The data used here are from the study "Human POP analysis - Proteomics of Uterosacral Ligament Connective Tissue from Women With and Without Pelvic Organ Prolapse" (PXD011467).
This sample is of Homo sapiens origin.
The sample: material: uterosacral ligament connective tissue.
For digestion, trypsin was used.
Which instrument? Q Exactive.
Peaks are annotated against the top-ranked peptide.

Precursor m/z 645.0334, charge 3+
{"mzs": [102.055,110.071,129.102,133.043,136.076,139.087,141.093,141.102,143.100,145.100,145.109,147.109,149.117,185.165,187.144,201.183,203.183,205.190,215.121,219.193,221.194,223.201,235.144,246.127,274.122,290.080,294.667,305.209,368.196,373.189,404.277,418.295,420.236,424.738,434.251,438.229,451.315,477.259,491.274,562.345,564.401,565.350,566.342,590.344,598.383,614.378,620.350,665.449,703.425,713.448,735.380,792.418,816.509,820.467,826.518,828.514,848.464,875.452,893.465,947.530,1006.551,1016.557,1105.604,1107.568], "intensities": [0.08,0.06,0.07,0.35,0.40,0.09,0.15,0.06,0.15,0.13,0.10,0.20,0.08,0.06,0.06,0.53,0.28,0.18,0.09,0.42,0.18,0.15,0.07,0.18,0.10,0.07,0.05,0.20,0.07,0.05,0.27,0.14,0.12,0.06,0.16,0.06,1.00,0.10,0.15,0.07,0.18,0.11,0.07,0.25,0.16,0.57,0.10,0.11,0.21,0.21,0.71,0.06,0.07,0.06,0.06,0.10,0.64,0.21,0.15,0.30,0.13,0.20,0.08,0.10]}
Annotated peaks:
imm(C(cam)): 133.04
imm(Y): 136.08
whole tag: 305.21
internal-LVC[Carbamidomethyl]: 373.19
b1: 404.28
y1: 451.32
y2: 614.38
b3: 620.35
y3: 713.45
b4: 735.38
a5: 820.47
y4: 826.52
b5: 848.46
b6: 947.53
b7: 1107.57
Peptide call: [iTRAQ8plex]-VTDDLVC[Carbamidomethyl]LVYK[iTRAQ8plex]
ID confidence: 99%
Runners-up: -
Mods: an iTRAQ 8-plex tag on the N-terminus, carbamidomethylation on C7 and an iTRAQ 8-plex tag on K11; Mass error: -3.5 ppm; Backbone bonds with an ion: 9 of 10; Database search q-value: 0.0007; Organism: Homo sapiens; Measured neutral mass: 1932.078 Da; Order not fixed by the main ion series: T2-D3
Further peaks fit a co-eluting peptide: [iTRAQ8plex]-EGPFGTLVYTIK[iTRAQ8plex] (3+, m/z 645.04): b2 491.27, y2 564.40, y3 665.45, b5 792.42, y4 828.51, b6 893.47, b7 1006.55